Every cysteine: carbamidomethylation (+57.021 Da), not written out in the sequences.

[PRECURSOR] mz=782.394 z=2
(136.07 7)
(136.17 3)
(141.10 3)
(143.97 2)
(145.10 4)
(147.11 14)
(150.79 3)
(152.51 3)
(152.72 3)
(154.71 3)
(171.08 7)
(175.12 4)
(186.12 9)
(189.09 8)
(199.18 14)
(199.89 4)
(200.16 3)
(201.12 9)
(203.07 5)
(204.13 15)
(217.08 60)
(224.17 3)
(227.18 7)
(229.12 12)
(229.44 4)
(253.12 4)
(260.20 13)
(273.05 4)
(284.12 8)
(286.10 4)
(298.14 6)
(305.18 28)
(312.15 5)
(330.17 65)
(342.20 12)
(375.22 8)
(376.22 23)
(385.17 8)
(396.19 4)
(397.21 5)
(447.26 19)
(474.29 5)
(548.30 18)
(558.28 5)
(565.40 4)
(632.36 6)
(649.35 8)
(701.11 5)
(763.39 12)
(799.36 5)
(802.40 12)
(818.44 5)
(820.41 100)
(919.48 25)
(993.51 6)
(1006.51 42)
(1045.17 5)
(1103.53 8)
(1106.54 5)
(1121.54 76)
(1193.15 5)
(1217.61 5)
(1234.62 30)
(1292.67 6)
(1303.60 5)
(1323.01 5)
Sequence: TDILDSVGNTTAATGK
Confidence: 99%
Next best: none close
Modified residues: none
Chemical formula: C64H110N18O27
Cleavages seen: 14 of 15
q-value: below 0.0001
Stretches of unproven order: T1-D2
What each peak is:
820.41,y9
1121.54,y12
330.17,b3
217.08,b2
1006.51,y11
1234.62,y13
305.18,y3
919.48,y10
376.22,y4
447.26,y5
548.30,y6
204.13,y2
147.11,y1
199.18,int. IL-CO
342.20,int. DIL
229.12,int. DI
802.40,y9-H2O
763.39,y8
186.12,y2-H2O
201.12,int. DI-CO
649.35,y7
189.09,a2
1103.53,y12-H2O
227.18,int. IL
312.15,b3-H2O
558.28,b5
203.07,int. DS

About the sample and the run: Taxonomy: Flavobacterium johnsoniae UW101. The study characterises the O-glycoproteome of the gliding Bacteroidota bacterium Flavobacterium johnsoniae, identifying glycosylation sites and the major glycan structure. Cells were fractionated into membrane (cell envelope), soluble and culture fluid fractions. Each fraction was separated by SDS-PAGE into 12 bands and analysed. The sample: strain: UW101; extract: SDS-PAGE gel bands, trypsin digest. Proteolysis was carried out with trypsin. The spectra were recorded on Orbitrap Fusion Lumos.